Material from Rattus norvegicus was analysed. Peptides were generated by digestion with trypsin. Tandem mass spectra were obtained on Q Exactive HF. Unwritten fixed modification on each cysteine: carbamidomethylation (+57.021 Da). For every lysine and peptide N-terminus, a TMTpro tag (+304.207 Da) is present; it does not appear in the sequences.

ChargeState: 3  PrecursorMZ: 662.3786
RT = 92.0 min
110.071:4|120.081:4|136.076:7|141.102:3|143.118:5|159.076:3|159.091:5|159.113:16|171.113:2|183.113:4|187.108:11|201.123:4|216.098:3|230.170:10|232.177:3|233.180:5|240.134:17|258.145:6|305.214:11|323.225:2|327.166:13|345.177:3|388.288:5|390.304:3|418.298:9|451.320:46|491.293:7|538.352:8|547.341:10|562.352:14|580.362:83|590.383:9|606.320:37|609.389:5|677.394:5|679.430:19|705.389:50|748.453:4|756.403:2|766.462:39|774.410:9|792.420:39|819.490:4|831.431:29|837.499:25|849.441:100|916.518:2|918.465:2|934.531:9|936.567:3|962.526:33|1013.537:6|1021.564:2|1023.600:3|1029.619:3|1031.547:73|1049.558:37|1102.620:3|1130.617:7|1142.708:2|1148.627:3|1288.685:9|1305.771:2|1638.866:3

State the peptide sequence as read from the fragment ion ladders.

In neutral form, the 3+ precursor at m/z 662.3786 has a mass of 1984.114 Da.

Take water plus a proton (19.018) as the start and read the y series from the C-terminus:
y1 451.320: +432.302 = K(+304.21)
y2 580.362: +129.042 = E
y3 679.430: +99.068 = V
y4 766.462: +87.032 = S
y5 837.499: +71.037 = A
y6 936.567: +99.068 = V
y7 1023.600: +87.033 = S
What remains between the final y ion and the whole peptide (MH+)? 961.52 = a gap of unknown composition

b series | from N-terminus | start H+ (1.007):
b1 491.293: +490.286 = W with the terminal +304.21
b2 606.320: +115.027 = D
b3 705.389: +99.069 = V
b4 792.420: +87.031 = S
b5 849.441: +57.021 = G
b6 962.526: +113.085 = L/I
b7 1049.558: +87.032 = S
b8 1148.627: +99.069 = V

It matches WDVSGISVASVEK, which is 1984.113 Da by calculation. The mass differences alone cannot distinguish L from I.

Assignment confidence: very strong, 99%
Assigned peaks: [(143.118, "int(GI-CO)"), (159.076, "int(AS)"), (159.091, "imm(W)"), (159.113, "int(VS-CO)"), (171.113, "int(GI)"), (183.113, "int(IS-H2O)"), (187.108, "int(VS)"), (201.123, "int(IS)"), (240.134, "int(SGI-H2O)"), (258.145, "int(SGI)"), (305.214, "cleaved tag"), (345.177, "int(SGIS)"), (451.320, "y1+"), (491.293, "b1+"), (562.352, "y2-H2O+"), (580.362, "y2+"), (606.320, "b2+"), (677.394, "a3+"), (679.430, "y3+"), (705.389, "b3+"), (748.453, "y4-H2O+"), (766.462, "y4+"), (774.410, "b4-H2O+"), (792.420, "b4+"), (819.490, "y5-H2O+"), (831.431, "b5-H2O+"), (837.499, "y5+"), (849.441, "b5+"), (934.531, "a6+"), (936.567, "y6+"), (962.526, "b6+"), (1021.564, "a7+"), (1023.600, "y7+"), (1031.547, "b7-H2O+"), (1049.558, "b7+"), (1130.617, "b8-H2O+"), (1148.627, "b8+"), (1288.685, "b10-H2O+")]